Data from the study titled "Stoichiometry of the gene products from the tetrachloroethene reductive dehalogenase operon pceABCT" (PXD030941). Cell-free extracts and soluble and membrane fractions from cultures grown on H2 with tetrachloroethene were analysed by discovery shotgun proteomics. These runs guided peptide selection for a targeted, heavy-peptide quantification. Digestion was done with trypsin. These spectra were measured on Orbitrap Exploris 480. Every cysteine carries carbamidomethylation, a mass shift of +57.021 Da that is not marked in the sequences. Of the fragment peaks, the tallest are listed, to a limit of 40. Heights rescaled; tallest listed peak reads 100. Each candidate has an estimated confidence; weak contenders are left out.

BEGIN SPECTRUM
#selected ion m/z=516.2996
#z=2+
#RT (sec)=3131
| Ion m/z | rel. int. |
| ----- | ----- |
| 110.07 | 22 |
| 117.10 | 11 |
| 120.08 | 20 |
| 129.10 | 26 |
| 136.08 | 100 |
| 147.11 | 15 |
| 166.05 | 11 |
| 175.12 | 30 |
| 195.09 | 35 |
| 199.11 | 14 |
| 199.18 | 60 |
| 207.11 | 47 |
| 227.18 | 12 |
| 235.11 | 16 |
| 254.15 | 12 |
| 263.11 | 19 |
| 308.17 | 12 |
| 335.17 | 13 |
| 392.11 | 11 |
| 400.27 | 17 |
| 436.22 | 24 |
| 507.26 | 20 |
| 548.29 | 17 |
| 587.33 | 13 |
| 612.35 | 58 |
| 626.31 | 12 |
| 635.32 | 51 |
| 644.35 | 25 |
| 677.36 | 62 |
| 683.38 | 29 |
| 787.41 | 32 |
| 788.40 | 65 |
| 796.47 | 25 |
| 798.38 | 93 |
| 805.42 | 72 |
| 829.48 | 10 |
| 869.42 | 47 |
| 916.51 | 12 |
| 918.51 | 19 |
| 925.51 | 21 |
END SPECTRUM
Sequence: IIQGLATGMK
Certainty: confident
Molecular formula: C45H82N12O13S | Calculated monoisotopic mass: 1030.5845 Da | Precursor mass error: +0.1 ppm | Explained intensity: 35% | Bonds covered: 7 of 9 | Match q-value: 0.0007 | Specificity: one end was not made by the enzyme | Order taken from the database: G4-L5, G8-M9
Fragment assignments:
805.42: y8
788.40: y8-NH3
677.36: y7
199.18: a2
787.41: y8-H2O
129.10: y1-H2O
436.22: y4
507.26: y5
918.51: y9
147.11: y1
335.17: y3
227.18: b2